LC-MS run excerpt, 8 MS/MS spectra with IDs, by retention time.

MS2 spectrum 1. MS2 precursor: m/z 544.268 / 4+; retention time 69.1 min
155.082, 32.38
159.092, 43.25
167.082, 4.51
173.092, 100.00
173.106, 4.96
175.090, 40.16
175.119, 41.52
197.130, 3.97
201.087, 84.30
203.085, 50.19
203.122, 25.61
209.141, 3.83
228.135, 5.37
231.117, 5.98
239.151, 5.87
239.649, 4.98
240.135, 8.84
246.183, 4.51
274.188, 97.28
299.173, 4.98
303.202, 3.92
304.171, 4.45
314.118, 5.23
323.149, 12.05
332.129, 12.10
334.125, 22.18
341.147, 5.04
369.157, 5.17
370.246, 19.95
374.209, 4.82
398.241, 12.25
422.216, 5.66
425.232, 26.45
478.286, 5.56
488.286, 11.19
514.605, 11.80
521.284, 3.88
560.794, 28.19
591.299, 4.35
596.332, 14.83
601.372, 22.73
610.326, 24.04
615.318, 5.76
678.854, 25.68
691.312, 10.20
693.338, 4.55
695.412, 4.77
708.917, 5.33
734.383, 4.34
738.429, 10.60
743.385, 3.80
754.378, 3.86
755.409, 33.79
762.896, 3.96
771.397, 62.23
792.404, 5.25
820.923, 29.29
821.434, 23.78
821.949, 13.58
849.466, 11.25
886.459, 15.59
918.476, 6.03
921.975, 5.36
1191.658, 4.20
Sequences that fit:
1) AEMAMVGQHVGVDIEEFRR: 99%
Chemical formula: C92H148N28O29S2
Bond coverage: 12 of 18
Protein's organism: Paracoccus denitrificans
Assignments: 173.092 = a(2); 175.090 = internal MA-28; 175.119 = y(1); 201.087 = b(2); 203.085 = internal MA; 203.122 = internal MV-28; 231.117 = internal MV; 239.649 = y(3)^2; 304.171 = y(4)^2; 314.118 = b(3)-18; 323.149 = internal GQH; 332.129 = b(3); 334.125 = internal MAM; 422.216 = internal VGQH; 425.232 = y(6)^2; 478.286 = y(3); 514.605 = y(13)^3; 560.794 = y(9)^2; 591.299 = y(15)^3; 610.326 = y(10)^2; 678.854 = y(11)^2; 734.383 = y(12)-17^2; 762.896 = y(13)-17^2; 771.397 = y(13)^2; 820.923 = y(14)^2; 849.466 = y(6); 886.459 = y(15)^2; 921.975 = y(16)^2
Likely co-fragmented peptide: QKAELLGIKPENIHIVDVR/4 at m/z 543.82, with 274.188 = y(2); 488.286 = y(4); 601.372 = y(5); 738.429 = y(6); 1191.658 = y(10)

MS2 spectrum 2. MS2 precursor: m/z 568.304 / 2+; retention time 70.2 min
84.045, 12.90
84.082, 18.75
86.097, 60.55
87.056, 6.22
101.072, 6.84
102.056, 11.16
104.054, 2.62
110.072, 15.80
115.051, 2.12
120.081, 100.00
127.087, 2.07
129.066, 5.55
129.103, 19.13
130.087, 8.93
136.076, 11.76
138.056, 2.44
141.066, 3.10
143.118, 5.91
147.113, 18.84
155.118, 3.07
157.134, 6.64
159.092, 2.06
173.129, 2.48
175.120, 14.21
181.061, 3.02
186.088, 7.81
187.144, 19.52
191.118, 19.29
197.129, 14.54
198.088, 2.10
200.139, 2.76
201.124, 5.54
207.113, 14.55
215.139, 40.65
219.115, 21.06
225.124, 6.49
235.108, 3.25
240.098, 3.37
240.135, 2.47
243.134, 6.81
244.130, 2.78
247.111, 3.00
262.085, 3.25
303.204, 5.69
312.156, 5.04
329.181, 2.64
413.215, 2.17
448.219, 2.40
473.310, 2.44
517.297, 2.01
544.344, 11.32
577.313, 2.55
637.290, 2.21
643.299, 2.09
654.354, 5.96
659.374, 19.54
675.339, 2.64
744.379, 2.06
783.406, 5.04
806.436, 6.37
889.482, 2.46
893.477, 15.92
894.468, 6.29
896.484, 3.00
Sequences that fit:
1) ELSFDAGLGVK: 99%
Chemical formula: C51H82N12O17
Bond coverage: 7 of 10
Protein's organism: Paracoccus denitrificans
Assignments: 84.045 = immonium E-18; 84.082 = immonium K-17; 86.097 = immonium L/I; 101.072 = internal AG-28; 102.056 = a(1); 120.081 = immonium F; 129.066 = internal AG; 129.103 = y(1)-18; 130.087 = y(1)-17; 147.113 = y(1); 173.129 = internal LS-28; 201.124 = internal LS; 207.113 = internal SF-28; 215.139 = a(2); 225.124 = b(2)-18; 235.108 = internal SF; 243.134 = b(2); 303.204 = y(3); 312.156 = b(3)-18; 473.310 = y(5); 544.344 = y(6); 659.374 = y(7); 806.436 = y(8); 893.477 = y(9)

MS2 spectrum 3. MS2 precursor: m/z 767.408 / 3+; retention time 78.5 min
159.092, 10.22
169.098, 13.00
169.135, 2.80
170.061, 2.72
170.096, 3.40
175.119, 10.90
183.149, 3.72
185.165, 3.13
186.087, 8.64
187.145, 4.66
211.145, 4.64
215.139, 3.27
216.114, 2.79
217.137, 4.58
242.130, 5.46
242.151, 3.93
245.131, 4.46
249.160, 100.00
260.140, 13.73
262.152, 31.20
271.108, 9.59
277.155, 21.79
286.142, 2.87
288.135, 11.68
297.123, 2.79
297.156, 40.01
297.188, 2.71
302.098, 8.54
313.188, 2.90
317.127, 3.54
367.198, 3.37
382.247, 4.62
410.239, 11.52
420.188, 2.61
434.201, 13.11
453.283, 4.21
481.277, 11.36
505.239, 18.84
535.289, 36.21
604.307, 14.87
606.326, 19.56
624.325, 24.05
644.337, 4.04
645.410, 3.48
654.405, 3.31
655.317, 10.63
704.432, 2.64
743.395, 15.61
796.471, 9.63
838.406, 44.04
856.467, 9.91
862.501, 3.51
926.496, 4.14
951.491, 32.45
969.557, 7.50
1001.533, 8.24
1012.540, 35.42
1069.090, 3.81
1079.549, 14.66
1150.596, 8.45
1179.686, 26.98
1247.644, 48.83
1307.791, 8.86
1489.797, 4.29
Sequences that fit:
1) YLGDEMGQVKPLLLHAPAGYK: 99%
Chemical formula: C106H166N26O29S
Bond coverage: 11 of 20
Protein's organism: Paracoccus denitrificans
Assignments: 249.160 = a(2); 277.155 = b(2); 286.142 = internal LGD; 297.156 = internal APAG; 302.098 = internal GDE; 317.127 = internal MGQ; 367.198 = y(3); 453.283 = internal QVKP; 535.289 = y(5); 606.326 = y(6); 645.410 = internal PLLLHA; 654.405 = y(12)^2; 743.395 = y(7); 796.471 = y(15)^2; 856.467 = y(8); 969.557 = y(9); 1012.540 = y(19)^2; 1069.090 = y(20)^2; 1179.686 = y(11); 1307.791 = y(12)
Likely co-fragmented peptide: WTPAQLAYVAGDSR/2 at m/z 767.89, with 175.119 = y(1); 262.152 = y(2); 288.135 = b(2); 434.201 = y(4); 505.239 = y(5); 604.307 = y(6); 838.406 = y(8); 951.491 = y(9); 1079.549 = y(10); 1247.644 = y(12)

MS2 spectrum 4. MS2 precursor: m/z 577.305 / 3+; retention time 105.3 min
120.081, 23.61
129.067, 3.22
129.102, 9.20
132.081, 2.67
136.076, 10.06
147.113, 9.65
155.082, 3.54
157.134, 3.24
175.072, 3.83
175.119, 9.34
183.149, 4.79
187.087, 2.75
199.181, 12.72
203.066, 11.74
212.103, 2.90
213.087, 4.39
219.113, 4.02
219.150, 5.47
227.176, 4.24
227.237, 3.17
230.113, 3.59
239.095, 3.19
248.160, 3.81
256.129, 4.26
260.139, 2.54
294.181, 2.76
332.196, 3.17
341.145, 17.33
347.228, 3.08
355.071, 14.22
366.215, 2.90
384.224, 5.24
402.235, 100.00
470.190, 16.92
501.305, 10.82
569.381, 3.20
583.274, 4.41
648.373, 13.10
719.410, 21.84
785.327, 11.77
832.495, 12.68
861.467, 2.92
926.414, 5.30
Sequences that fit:
1) SDLPDQEILAFVPGTK: 99%
Chemical formula: C78H124N18O26
Bond coverage: 9 of 15
Protein's organism: Paracoccus denitrificans
Assignments: 120.081 = immonium F; 129.102 = y(1)-18; 147.113 = y(1); 155.082 = internal PG; 175.072 = a(2); 199.181 = internal IL-28; 203.066 = b(2); 213.087 = internal PD; 219.113 = internal AF; 227.176 = internal IL; 248.160 = y(2); 256.129 = internal PGT; 332.196 = internal LAF; 341.145 = internal PDQ; 384.224 = y(4)-18; 402.235 = y(4); 470.190 = internal PDQE; 501.305 = y(5); 583.274 = internal PDQEI; 648.373 = y(6); 719.410 = y(7); 785.327 = b(7); 832.495 = y(8)

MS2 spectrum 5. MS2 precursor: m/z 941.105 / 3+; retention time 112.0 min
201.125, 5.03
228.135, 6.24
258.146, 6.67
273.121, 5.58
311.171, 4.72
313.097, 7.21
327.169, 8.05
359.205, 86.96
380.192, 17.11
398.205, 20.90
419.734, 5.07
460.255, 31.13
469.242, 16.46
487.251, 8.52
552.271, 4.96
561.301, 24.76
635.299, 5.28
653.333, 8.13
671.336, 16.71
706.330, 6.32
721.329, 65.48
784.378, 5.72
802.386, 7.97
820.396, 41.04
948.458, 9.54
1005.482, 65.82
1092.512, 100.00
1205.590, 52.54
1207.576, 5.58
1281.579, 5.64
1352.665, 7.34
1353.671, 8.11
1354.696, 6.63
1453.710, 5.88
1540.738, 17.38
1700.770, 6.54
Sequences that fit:
1) SVASAATTMMGLC(+57.02)STFLSGQVC(+57.02)TTPSR: 99%
Chemical formula: C115H193N33O41S4
Bond coverage: 15 of 26
Protein's organism: Paracoccus denitrificans
Assignments: 201.125 = internal LS; 228.135 = internal QV; 258.146 = b(3); 273.121 = internal SGQ; 327.169 = b(4)-18; 359.205 = y(3); 398.205 = b(5)-18; 460.255 = y(4); 469.242 = b(6)-18; 487.251 = b(6); 561.301 = y(5); 671.336 = b(8)-18; 721.329 = y(6); 802.386 = b(9)-18; 820.396 = b(9); 948.458 = y(8); 1005.482 = y(9); 1092.512 = y(10); 1205.590 = y(11); 1281.579 = b(13); 1352.665 = y(12); 1353.671 = y(12) M+1; 1453.710 = y(13); 1540.738 = y(14); 1700.770 = y(15)

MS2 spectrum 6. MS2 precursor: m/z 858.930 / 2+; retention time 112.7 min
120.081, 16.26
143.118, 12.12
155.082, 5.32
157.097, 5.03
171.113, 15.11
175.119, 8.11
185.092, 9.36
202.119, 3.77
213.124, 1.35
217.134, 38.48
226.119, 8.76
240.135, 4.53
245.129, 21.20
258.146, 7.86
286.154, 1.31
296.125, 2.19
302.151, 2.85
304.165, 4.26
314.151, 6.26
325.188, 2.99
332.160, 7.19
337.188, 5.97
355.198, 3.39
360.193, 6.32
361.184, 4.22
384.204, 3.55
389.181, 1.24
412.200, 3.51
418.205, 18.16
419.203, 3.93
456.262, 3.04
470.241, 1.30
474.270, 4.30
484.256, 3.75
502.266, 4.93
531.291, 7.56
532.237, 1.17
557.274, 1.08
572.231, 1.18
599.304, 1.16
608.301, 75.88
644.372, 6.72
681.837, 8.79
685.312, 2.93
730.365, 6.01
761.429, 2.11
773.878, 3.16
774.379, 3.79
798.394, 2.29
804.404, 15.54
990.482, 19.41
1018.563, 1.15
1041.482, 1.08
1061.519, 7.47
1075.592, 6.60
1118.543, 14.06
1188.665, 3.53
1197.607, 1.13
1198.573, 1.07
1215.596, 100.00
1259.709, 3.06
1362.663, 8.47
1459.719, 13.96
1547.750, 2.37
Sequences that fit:
1) GLSPFPGAWC(+57.02)LIGGER: 99%
Chemical formula: C78H117N21O21S
Bond coverage: 14 of 15
Protein's organism: Paracoccus denitrificans
Assignments: 120.081 = immonium F; 143.118 = a(2); 155.082 = internal PG; 157.097 = internal SP-28; 171.113 = b(2); 175.119 = y(1); 185.092 = internal SP; 217.134 = internal PF-28; 226.119 = internal PGA; 240.135 = b(3)-18; 245.129 = internal PF; 258.146 = b(3); 286.154 = y(2)-18; 302.151 = internal FPG; 304.165 = y(2); 314.151 = internal SPF-18; 332.160 = internal SPF; 337.188 = b(4)-18; 355.198 = b(4); 361.184 = y(3); 412.200 = internal PGAW; 418.205 = y(4); 470.241 = internal PFPGA; 474.270 = a(5); 484.256 = b(5)-18; 502.266 = b(5); 531.291 = y(5); 572.231 = internal PGAWC(+57.02); 608.301 = y(11)^2; 644.372 = y(6); 681.837 = y(12)^2; 685.312 = internal PGAWC(+57.02)L; 730.365 = y(13)^2; 773.878 = y(14)^2; 774.379 = y(14)^2 M+1; 804.404 = y(7); 990.482 = y(8); 1061.519 = y(9); 1118.543 = y(10); 1198.573 = y(11)-17; 1215.596 = y(11); 1362.663 = y(12); 1459.719 = y(13)

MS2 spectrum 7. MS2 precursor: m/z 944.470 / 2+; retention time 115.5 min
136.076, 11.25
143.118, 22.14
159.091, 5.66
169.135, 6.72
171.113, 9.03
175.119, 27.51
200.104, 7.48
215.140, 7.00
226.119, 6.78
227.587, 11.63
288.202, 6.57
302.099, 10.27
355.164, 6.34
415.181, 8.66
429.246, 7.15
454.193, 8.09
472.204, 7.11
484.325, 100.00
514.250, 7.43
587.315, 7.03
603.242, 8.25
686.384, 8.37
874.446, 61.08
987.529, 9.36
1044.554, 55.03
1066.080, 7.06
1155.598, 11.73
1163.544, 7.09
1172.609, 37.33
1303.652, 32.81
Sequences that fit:
1) GIADDLMQGLGMSDPVIR: 99%
Chemical formula: C79H134N22O27S2
Bond coverage: 11 of 17
Protein's organism: Paracoccus denitrificans
Assignments: 143.118 = a(2); 171.113 = b(2); 175.119 = y(1); 288.202 = y(2); 302.099 = internal ADD; 415.181 = internal IADD; 454.193 = b(5)-18; 472.204 = b(5); 484.325 = y(4); 686.384 = y(6); 874.446 = y(8); 987.529 = y(9); 1044.554 = y(10); 1172.609 = y(11); 1303.652 = y(12)

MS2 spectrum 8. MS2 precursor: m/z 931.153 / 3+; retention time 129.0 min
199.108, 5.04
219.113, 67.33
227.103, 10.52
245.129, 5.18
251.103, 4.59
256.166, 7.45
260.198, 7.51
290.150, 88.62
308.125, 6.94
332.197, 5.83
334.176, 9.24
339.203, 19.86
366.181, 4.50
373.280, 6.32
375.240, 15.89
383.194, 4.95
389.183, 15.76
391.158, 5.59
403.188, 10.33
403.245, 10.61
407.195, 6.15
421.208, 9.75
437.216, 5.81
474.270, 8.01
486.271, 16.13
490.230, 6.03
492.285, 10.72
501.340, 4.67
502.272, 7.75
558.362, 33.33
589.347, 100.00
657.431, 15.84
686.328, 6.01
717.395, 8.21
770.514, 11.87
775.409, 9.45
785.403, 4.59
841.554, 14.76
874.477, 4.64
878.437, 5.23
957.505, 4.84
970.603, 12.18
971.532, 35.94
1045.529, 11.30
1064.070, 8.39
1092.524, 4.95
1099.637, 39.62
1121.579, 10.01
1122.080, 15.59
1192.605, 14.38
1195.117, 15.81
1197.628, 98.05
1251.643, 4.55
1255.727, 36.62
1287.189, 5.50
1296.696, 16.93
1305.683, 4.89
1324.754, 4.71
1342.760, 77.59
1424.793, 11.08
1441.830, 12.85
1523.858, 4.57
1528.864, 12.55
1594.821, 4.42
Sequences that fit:
1) FAALFDGGVFNEVKVPEPVADPLGFR: 99%
Chemical formula: C132H195N31O36
Bond coverage: 14 of 25
Protein's organism: Paracoccus denitrificans
Assignments: 199.108 = internal PE-28; 219.113 = b(2); 227.103 = internal PE; 256.166 = internal AAL; 290.150 = b(3); 332.197 = internal ALF; 383.194 = internal PVAD; 391.158 = internal FNE; 486.271 = y(9)^2; 490.230 = internal VFNE; 589.347 = y(5); 775.409 = y(7); 874.477 = y(8); 878.437 = b(9); 957.505 = y(17)^2; 971.532 = y(9); 1064.070 = y(20)^2; 1121.579 = y(21)^2; 1122.080 = y(21)^2 M+1; 1195.117 = y(22)^2; 1197.628 = y(11); 1251.643 = y(23)^2; 1287.189 = y(24)^2; 1296.696 = y(12); 1424.793 = y(13); 1523.858 = y(14); 1594.821 = b(15)
Likely co-fragmented peptide: IGYSVSGVEEALVGQILK/2 at m/z 931.52, with 260.198 = y(2); 334.176 = b(3); 373.280 = y(3); 421.208 = b(4); 501.340 = y(4); 558.362 = y(5); 657.431 = y(6); 770.514 = y(7); 841.554 = y(8); 1092.524 = b(11); 1099.637 = y(10); 1255.727 = y(12); 1342.760 = y(13); 1441.830 = y(14); 1528.864 = y(15)

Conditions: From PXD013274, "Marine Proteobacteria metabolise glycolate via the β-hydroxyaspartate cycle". The origin of the sample is Paracoccus denitrificans PD1222. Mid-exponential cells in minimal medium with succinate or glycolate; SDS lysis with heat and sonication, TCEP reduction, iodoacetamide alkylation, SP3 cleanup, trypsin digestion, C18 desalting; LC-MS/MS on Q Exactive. Sample details: strain: PD1222; material: cells; time: mid-exponential phase; extract: SDS lysate, tryptic peptides (SP3). Cleavage enzyme: trypsin. Measurements were performed with Q Exactive as the instrument.